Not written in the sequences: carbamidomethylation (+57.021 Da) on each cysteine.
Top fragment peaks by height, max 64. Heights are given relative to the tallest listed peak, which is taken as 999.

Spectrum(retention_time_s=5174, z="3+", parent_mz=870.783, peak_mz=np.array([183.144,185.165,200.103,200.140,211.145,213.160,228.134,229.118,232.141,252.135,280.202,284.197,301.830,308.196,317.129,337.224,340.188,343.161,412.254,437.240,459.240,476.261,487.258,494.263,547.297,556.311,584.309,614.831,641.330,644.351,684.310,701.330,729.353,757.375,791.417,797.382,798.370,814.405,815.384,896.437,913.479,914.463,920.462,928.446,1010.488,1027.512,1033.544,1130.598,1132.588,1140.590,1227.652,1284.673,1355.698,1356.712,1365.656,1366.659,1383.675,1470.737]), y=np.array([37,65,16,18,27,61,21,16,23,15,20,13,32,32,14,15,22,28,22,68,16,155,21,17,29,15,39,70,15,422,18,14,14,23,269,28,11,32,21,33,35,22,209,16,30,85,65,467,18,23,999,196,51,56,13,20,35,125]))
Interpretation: IVAQSSNGGVNIDAGPPIEFPAPFGR
Assignment confidence: 99%
Modified residues: none
Molecular formula: C117H180N32O36
Calculated mass: 2609.3238 Da
Bond coverage: 18 of 25
Source protein: ATP citrate synthase (acl2, A0A8S8ZNP2)
Protein positions: 271-296
Peptide ends: one end was not made by the enzyme
Residues the ladder does not order: I1-V2, S5-G9, P23-F24, G25-R26
What each peak is: [(185.165, "a2"), (200.103, "internal AQ"), (200.140, "internal NI-CO"), (211.145, "internal PI"), (213.160, "b2"), (228.134, "internal NI"), (229.118, "internal ID"), (232.141, "y2"), (252.135, "internal GPP"), (284.197, "b3"), (308.196, "internal PPI"), (340.188, "internal PIE"), (343.161, "internal NID"), (412.254, "b4"), (437.240, "internal PPIE"), (476.261, "y4"), (487.258, "internal PIEF"), (547.297, "y5"), (584.309, "internal PPIEF"), (644.351, "y6"), (791.417, "y7"), (797.382, "b9-NH3"), (814.405, "b9"), (913.479, "b10"), (920.462, "y8"), (1010.488, "b11-NH3"), (1027.512, "b11"), (1033.544, "y9"), (1130.598, "y10"), (1140.590, "b12"), (1227.652, "y11"), (1284.673, "y12"), (1355.698, "y13"), (1356.712, "y13 iso1"), (1366.659, "b15-NH3"), (1383.675, "b15"), (1470.737, "y14")]

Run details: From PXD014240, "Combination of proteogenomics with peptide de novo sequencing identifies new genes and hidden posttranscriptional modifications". The sample originates from Sordaria macrospora. Sample conditions: strain: R19027 (wild type); genotype: wild type; genome: PRJNA391581; material: mycelium; time: 7 days; medium: BMM liquid medium; method: trypsin digestion, pH 8. The proteins had been digested by trypsin.